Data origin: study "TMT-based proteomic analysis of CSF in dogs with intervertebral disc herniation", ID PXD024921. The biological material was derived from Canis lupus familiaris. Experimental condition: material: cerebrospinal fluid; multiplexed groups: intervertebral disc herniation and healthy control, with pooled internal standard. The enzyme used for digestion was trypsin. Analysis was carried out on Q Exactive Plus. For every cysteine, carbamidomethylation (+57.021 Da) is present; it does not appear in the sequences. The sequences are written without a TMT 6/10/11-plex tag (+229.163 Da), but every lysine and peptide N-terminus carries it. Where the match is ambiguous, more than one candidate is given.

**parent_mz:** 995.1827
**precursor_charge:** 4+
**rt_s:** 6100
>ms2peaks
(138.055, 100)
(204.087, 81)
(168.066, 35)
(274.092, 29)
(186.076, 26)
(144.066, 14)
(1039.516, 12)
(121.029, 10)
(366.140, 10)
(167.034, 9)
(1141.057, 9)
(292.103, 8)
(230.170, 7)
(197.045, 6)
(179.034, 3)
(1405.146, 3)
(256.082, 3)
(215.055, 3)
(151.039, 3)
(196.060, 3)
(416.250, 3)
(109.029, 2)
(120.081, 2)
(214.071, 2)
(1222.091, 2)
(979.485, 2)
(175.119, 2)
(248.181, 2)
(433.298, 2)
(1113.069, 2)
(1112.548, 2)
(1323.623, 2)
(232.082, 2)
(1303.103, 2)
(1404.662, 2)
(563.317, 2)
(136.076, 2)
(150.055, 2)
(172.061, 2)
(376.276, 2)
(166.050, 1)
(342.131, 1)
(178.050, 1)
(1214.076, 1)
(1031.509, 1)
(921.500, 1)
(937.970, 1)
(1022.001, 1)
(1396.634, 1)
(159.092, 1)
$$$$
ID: WFTSGLASN[Glycan:HexNAc5Hex4Fuc1NeuAc1]SSWFR as its M+2 isotope
Estimated confidence: probable
Next best: n/a
Modified residues: an N-glycan of composition HexNAc5Hex4Fuc1NeuAc1 on N9
Chemical formula: C166[13C]4H256N27[15N]O80
Monoisotopic mass: 3974.6929 Da
Matched intensity: 82%
Cleavages seen: 4 of 13
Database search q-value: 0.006
Fragment assignments: HexNAc fragment oxonium = 138.06, HexNAc oxonium = 204.09, HexNAc-2H2O oxonium = 168.07, NeuAc-H2O oxonium = 274.09, HexNAc-H2O oxonium = 186.08, HexNAc fragment oxonium = 144.07, Y1 2+ = 1039.52, HexHexNAc oxonium = 366.14, Y2 2+ = 1141.06, NeuAc oxonium = 292.10, intact tag = 230.17, b1 = 416.25, immonium F = 120.08, Y3 2+ = 1222.09, y1 = 175.12, Y1+Fuc 2+ = 1112.55, Y4 2+ = 1303.10, b2 = 563.32, Y2+Fuc 2+ = 1214.08, b6 = 921.50, Y0 2+ = 937.97, immonium W = 159.09